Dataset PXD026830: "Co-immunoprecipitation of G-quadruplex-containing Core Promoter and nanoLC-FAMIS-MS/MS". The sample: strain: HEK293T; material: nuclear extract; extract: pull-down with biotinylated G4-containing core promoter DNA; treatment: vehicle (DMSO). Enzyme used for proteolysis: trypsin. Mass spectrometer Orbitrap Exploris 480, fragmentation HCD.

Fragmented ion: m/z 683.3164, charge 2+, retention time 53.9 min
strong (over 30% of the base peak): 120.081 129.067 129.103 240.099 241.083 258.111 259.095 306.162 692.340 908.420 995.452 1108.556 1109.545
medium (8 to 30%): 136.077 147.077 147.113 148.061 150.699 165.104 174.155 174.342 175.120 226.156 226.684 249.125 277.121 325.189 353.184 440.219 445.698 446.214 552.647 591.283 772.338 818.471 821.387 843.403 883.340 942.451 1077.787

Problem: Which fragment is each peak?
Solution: 175.120 -> y1 +R; 306.162 -> y2 +M; 692.340 -> y6; 821.387 -> y7 +E; 908.420 -> y8 +S; 995.452 -> y9 +S; 258.111 -> b2 +EQ; 240.099 -> b2-H2O; 241.083 -> b2-NH3; 353.184 -> b3-H2O; 440.219 -> b4-H2O

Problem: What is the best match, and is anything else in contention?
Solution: EQLSSETGLDMR
Match probability: 99%